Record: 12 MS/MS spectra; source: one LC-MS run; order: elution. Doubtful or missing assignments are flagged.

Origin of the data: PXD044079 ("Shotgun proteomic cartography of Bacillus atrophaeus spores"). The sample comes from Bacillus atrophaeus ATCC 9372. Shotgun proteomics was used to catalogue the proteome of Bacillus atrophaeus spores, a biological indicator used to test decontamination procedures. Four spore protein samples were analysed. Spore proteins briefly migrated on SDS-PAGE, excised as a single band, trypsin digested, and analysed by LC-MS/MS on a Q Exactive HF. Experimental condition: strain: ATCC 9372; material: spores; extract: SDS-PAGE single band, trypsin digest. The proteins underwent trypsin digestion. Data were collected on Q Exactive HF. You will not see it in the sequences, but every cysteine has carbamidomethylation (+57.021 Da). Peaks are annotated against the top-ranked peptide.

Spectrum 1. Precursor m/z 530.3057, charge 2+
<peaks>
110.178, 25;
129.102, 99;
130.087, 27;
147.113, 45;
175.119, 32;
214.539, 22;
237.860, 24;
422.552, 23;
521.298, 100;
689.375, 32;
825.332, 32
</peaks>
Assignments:
m/z 129.102: y(1)-H2O
m/z 130.087: y(1)-NH3
m/z 147.113: y(1)
m/z 521.298: precursor-H2O++
m/z 689.375: y(6)
Best candidate: KELDDAIKK
ID confidence: leaning

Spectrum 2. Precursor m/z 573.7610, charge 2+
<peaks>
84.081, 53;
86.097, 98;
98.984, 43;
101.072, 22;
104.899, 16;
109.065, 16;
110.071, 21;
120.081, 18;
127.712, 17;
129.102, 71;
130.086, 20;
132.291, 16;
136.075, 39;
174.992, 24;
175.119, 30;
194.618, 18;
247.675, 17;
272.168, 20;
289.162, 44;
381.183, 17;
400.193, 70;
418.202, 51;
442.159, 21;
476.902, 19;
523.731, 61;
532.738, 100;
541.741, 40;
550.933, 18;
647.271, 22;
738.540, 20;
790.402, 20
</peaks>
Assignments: no ion series assigned
Best candidate: none found

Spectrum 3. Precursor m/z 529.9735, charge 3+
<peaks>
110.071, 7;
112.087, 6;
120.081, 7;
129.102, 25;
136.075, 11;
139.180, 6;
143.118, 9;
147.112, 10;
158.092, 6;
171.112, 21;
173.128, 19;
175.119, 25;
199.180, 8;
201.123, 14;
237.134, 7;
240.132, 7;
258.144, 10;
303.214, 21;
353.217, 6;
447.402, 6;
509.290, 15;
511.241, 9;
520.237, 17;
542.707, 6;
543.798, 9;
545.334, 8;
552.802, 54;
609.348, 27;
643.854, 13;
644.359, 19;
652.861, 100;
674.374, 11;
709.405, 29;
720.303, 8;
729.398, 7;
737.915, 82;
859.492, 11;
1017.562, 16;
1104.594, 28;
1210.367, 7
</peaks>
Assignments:
m/z 112.087: immonium R-NH3
m/z 143.118: a(2)
m/z 158.092: y(1)-NH3
m/z 171.112: b(2)
m/z 173.128: internal IS-CO
m/z 175.119: y(1)
m/z 201.123: internal IS
m/z 240.132: internal KE-H2O
m/z 258.144: internal KE
m/z 303.214: y(2)
m/z 353.217: b(4)-H2O
m/z 509.290: y(9)++
m/z 543.798: y(10)-H2O++
m/z 545.334: y(4)
m/z 552.802: y(10)++
m/z 609.348: y(11)++
m/z 643.854: y(12)-H2O++
m/z 644.359: y(12)-NH3++
m/z 652.861: y(12)++
m/z 674.374: y(5)
m/z 709.405: y(13)++
m/z 729.398: y(14)-NH3++
m/z 737.915: y(14)++
m/z 859.492: y(7)
m/z 1017.562: y(9)
m/z 1104.594: y(10)
Best candidate: LGISLSGTGKELEKR
ID confidence: fairly confident
Precursor error: -0.3 ppm

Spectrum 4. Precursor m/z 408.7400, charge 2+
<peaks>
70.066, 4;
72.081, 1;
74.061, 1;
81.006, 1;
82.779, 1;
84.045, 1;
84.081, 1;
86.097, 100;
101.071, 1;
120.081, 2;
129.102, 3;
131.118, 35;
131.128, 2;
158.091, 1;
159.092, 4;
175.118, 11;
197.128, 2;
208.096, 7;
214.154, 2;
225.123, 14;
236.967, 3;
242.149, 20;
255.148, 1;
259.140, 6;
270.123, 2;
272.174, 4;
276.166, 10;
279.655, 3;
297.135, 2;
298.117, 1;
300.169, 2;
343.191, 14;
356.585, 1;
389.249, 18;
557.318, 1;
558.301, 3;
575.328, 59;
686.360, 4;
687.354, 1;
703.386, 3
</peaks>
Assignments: no ion series assigned
Best candidate: not identified

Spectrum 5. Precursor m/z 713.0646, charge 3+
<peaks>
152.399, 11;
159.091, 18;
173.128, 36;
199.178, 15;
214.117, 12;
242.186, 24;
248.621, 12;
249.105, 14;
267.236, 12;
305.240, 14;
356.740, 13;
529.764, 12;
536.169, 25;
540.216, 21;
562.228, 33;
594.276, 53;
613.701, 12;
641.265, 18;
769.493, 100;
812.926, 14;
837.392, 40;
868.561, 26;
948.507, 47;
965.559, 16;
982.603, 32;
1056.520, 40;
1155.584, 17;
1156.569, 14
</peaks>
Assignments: no ion series assigned
Best candidate: unidentified

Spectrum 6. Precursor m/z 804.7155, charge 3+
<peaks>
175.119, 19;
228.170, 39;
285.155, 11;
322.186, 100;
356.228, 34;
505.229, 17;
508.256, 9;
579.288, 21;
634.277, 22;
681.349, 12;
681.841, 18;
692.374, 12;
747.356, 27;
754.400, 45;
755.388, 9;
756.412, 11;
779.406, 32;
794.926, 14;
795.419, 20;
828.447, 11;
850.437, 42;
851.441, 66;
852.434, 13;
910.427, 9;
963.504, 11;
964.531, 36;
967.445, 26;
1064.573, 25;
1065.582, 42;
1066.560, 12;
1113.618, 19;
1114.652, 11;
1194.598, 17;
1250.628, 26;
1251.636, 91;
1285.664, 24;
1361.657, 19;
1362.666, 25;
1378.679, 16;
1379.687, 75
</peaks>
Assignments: no ion series assigned
Best candidate: unassigned
Seems to contain ions of: VKQGETLASIAADFR, 2+, precursor 803.44. Ions: y(1) 175.119, b(2) 228.170, y(2) 322.186, b(3) 356.228, y(5) 579.288, y(6) 692.374, y(7) 779.406, y(8) 850.437, y(10) 1064.573

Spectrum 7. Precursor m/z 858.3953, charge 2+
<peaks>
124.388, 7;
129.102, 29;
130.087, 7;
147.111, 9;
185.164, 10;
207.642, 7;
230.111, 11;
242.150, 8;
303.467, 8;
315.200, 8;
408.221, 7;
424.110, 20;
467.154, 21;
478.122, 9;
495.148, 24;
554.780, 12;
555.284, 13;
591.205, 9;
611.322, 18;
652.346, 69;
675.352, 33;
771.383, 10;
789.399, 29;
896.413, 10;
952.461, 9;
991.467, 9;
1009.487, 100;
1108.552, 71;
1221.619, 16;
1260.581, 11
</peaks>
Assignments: no ion series assigned
Best candidate: none found

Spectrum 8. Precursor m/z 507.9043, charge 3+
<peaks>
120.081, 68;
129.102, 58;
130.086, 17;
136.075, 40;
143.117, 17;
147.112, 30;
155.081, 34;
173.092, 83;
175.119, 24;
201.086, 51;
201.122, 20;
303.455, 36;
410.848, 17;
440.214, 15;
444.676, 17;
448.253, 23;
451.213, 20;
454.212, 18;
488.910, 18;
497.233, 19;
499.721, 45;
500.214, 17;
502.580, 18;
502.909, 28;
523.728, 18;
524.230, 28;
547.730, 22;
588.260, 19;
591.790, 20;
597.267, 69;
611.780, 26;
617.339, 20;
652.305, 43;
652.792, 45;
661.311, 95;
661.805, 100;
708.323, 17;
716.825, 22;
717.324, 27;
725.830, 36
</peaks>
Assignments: no ion series assigned
Best candidate: no peptide assigned

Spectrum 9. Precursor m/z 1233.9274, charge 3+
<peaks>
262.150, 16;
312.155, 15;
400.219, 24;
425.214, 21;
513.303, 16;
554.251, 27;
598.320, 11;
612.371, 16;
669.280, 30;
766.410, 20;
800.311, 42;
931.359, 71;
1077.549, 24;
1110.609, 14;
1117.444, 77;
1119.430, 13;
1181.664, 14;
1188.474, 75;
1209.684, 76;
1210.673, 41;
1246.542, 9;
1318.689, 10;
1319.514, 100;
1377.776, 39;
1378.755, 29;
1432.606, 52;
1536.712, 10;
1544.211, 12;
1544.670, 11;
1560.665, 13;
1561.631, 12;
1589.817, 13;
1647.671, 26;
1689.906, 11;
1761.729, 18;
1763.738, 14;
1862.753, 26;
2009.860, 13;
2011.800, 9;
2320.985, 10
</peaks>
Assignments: no ion series assigned
Best candidate: no confident match

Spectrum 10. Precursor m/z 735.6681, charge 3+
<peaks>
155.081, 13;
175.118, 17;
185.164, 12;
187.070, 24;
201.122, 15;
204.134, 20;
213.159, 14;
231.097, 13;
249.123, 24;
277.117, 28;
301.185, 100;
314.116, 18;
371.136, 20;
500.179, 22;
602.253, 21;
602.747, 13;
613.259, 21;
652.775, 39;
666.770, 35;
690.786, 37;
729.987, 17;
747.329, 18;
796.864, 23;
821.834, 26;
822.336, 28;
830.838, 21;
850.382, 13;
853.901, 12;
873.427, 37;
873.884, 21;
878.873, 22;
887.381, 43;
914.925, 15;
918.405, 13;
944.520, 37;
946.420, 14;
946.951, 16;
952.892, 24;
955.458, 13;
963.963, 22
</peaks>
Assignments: no ion series assigned
Best candidate: unassigned

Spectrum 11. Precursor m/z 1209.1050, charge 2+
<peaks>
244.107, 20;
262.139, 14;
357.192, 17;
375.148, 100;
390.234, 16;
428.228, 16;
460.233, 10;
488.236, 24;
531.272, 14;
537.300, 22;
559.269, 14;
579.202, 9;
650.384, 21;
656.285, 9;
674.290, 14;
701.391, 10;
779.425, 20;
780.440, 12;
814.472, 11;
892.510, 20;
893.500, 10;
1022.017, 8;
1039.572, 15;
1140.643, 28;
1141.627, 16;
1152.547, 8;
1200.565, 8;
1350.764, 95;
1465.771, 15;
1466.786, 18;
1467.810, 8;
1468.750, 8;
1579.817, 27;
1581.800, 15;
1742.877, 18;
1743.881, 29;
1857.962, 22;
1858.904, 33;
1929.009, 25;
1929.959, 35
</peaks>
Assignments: no ion series assigned
Best candidate: unassigned

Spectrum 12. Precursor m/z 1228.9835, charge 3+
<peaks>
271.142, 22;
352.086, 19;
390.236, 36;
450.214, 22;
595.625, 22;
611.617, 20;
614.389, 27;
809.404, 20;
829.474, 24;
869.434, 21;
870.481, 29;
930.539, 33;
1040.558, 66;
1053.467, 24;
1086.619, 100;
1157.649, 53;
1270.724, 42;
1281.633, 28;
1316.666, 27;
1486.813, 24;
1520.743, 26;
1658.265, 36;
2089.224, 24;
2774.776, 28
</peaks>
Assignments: no ion series assigned
Best candidate: unidentified